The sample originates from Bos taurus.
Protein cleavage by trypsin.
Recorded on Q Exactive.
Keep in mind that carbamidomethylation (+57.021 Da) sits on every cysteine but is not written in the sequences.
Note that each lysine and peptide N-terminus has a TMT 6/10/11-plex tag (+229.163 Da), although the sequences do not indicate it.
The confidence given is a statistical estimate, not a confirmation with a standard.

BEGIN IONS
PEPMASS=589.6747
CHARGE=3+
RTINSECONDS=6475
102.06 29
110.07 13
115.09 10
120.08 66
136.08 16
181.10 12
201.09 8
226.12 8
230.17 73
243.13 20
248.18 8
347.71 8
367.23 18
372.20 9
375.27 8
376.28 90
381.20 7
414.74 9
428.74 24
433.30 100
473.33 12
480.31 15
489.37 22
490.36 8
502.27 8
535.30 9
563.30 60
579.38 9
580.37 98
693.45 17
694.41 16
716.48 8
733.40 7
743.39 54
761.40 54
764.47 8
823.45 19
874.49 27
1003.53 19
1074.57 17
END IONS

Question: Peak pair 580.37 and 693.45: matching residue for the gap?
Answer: The residue matching the gap of 113.08 is leucine or isoleucine (L/I), residue mass 113.08.

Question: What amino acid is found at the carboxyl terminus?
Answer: Lysine [K].

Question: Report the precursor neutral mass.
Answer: From (m/z − 1.00728) × 3 we get 1766.002 Da.

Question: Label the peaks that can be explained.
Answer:
376.28 → y_1
433.30 → y_2
580.37 → y_3
693.45 → y_4
563.30 → b_3
761.40 → b_5
874.49 → b_6
1003.53 → b_7
1074.57 → b_8
743.39 → b_5-H2O
535.30 → a_3
201.09 → internal EA
243.13 → internal LE
102.06 → immonium E
120.08 → immonium F
230.17 → tag ion

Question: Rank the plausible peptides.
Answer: GFEPTLEALFGK
Conf.: confident, 99%

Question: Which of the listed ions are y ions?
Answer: y1, y2, y3 and y4.

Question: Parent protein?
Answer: Apolipoprotein B (APOB, E1BNR0), residues 693 to 704.